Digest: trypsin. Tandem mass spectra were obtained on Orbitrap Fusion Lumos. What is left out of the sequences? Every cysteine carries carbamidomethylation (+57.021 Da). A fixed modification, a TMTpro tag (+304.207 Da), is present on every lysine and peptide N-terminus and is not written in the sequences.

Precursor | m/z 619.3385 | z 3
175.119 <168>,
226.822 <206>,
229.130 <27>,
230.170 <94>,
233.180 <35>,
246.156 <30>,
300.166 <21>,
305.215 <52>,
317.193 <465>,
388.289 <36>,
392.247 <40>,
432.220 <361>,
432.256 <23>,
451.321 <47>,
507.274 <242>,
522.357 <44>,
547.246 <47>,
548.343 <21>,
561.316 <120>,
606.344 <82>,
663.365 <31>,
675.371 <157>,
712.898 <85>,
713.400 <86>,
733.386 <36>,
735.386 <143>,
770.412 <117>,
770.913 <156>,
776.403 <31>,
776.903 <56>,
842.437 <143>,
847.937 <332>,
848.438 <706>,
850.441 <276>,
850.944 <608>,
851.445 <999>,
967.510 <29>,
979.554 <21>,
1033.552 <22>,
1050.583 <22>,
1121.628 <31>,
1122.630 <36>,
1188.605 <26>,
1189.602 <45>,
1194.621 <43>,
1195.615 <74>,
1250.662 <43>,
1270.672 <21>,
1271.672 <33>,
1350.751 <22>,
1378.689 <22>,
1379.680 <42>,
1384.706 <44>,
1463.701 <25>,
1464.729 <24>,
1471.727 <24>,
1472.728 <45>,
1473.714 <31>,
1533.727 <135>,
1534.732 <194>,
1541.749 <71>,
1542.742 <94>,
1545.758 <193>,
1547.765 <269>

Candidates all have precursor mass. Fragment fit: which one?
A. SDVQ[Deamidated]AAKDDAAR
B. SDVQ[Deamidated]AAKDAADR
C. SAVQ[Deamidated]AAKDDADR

A: SDVQ[Deamidated]AAKDDAAR. Ion matches (b and y): 17 for A, 14 for B and 2 for C.

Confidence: 0.99
Fragment annotation:
y1	175.119
y2-NH3	229.130
y2	246.156
y3-NH3	300.166
intact tag	305.215
y3	317.193
b1	392.247
y4	432.220
b2	507.274
y5	547.246
y8^2+	561.316
b3	606.344
int KDD	663.365
y10^2+	675.371
b8^2+	712.898
b8^2+ 13C	713.400
b4	735.386
b9^2+	770.412
b9^2+ 13C	770.913
y6	979.554
y7-NH3	1033.552
y7	1050.583
y8	1121.628
y8 13C	1122.630
y9	1250.662